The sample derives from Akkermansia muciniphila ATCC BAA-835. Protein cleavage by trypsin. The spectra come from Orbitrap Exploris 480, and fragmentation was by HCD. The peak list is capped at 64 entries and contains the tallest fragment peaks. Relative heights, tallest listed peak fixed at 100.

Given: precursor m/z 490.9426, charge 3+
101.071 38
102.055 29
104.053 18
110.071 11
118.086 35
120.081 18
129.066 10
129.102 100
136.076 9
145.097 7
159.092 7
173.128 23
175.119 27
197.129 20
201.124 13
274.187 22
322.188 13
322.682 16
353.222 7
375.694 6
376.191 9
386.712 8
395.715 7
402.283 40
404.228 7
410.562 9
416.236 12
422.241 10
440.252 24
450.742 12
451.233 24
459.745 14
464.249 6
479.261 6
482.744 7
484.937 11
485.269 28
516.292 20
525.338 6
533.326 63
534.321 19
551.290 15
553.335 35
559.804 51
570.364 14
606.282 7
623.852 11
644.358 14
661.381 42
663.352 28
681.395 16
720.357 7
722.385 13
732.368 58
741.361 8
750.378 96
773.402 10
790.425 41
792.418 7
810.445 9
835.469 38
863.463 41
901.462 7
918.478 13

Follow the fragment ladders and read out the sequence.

Neutral mass 1469.806 Da (precursor m/z 490.9426, 3+).

y series | from C-terminus | start H2O + H+ (19.018):
y1 175.119: +156.101 = R
y2 274.187: +99.068 = V
y3 402.283: +128.096 = K
y4 533.326: +131.043 = M
y5 661.381: +128.055 = Q
y6 790.425: +129.044 = E
y7 918.478: +128.053 = Q
From: last y ion; to: whole peptide (MH+); difference: 552.34 = an unread stretch

From a start of one proton (1.007), the b ions read from the N-terminal end:
b? 353.222: +352.215 = an unread stretch
b? 440.252: +87.030 = S
b? 553.335: +113.083 = L/I
b? 681.395: +128.060 = Q
b? 810.445: +129.050 = E

That gives <352.215>SLQEQMKVR; these steps do not settle the rest. Mass does not tell L from I, so L stands for either.

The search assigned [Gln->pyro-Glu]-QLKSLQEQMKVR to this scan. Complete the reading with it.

[Gln->pyro-Glu]-QLK accounts for the 352.215 gap (calc. 352.211).
Calculated mass 1469.802 Da; observed 1469.806 Da.

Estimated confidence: 99%
What each peak is:
ion	m/z
immonium Q	101.071
immonium E	102.055
immonium M	104.053
internal SL-CO	173.128
y1	175.119
a2	197.129
internal SL	201.124
y2	274.187
y5-NH3(2+)	322.682
b3	353.222
y6-H2O(2+)	386.712
y6(2+)	395.715
y3	402.283
y10(3+)	416.236
b4-H2O	422.241
b4	440.252
y7-H2O(2+)	450.742
y7-NH3(2+)	451.233
y7(2+)	459.745
p-H2O(3+)	484.937
p-NH3(3+)	485.269
y8(2+)	516.292
a5	525.338
y4	533.326
y9-NH3(2+)	551.290
b5	553.335
y9(2+)	559.804
y10(2+)	623.852
y5-NH3	644.358
y5	661.381
b6	681.395
y6-NH3	773.402
y6	790.425
b7-H2O	792.418
b7	810.445
y7-NH3	901.462
y7	918.478